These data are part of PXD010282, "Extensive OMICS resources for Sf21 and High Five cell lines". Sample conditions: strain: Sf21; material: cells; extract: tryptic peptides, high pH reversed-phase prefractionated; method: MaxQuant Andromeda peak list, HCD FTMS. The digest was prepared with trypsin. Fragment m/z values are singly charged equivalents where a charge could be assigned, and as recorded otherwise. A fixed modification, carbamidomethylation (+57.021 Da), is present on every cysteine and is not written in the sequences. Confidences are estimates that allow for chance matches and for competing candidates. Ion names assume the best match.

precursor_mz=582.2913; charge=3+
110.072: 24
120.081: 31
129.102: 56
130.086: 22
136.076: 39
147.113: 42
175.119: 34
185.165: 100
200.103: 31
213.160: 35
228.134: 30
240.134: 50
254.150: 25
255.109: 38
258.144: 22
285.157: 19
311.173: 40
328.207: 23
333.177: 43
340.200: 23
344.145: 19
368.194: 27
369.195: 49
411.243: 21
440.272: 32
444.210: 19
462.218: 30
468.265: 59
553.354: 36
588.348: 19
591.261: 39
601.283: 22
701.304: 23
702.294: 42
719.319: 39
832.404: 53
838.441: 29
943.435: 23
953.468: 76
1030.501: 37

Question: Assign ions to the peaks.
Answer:
| m/z | ion |
|---|---|
| 147.113 | y1 +K |
| 333.177 | y3 +GE |
| 462.218 | y4 +E |
| 591.261 | y5 +E |
| 719.319 | y6 +Q |
| 832.404 | y7 +L |
| 258.144 | b2 +EK |
| 601.283 | b5 +DEV |
| 129.102 | y1-H2O |
| 130.086 | y1-NH3 |
| 444.210 | y4-H2O |
| 701.304 | y6-H2O |
| 702.294 | y6-NH3 |
| 943.435 | y8-NH3 |
| 240.134 | b2-H2O |
| 344.145 | internal DEV |

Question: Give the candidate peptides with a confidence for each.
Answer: EKDEVIAQLQEEGEK (confident, 99%)

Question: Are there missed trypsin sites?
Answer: 1: after K2.

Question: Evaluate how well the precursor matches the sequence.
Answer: Theoretical m/z = 582.2915, thus error = -0.3 ppm.

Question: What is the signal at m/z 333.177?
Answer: m/z: 333.177 | Ion: y3 | Description: the last 3 residues (GEK), charge 1+

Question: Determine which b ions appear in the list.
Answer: b2 and b5.